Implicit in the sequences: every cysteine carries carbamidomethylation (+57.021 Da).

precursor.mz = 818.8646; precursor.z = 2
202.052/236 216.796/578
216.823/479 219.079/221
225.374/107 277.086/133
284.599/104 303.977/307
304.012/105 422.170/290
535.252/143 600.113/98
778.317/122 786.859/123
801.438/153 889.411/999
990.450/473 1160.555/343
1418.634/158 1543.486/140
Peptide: AM(ox)EEGLTPQEICDK
How sure: 90%
Mods: oxidation on M2 | Share of listed intensity explained: 54% | Species: Bos taurus | Neutral mass: 1635.715 Da
Explained peaks:
202.052/236 [?] 216.796/578 [?]
216.823/479 [?] 219.079/221 [b2]
225.374/107 [?] 277.086/133 [M(ox)E internal]
284.599/104 [?] 303.977/307 [?]
304.012/105 [?] 422.170/290 [y3]
535.252/143 [y4] 600.113/98 [?]
778.317/122 [?] 786.859/123 [precursor-CH4SO(2+)]
801.438/153 [?] 889.411/999 [y7]
990.450/473 [y8] 1160.555/343 [y10]
1418.634/158 [y12] 1543.486/140 [?]

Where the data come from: The biological source of the sample is Bos taurus. The study asks how a high versus moderate plane of nutrition from 2 to 12 weeks of age affects the proteome of the hypothalamic arcuate nucleus in dairy bull calves, in the context of earlier reproductive development. Arcuate nucleus tissue was collected at 12 weeks of age from calves in both diet groups and analysed by label-free proteomics, alongside miRNA and mRNA sequencing. Conditions of this sample: material: hypothalamic arcuate nucleus. Enzymatic digestion was performed using trypsin. Instrument used: Q Exactive HF. Fragmentation used: HCD.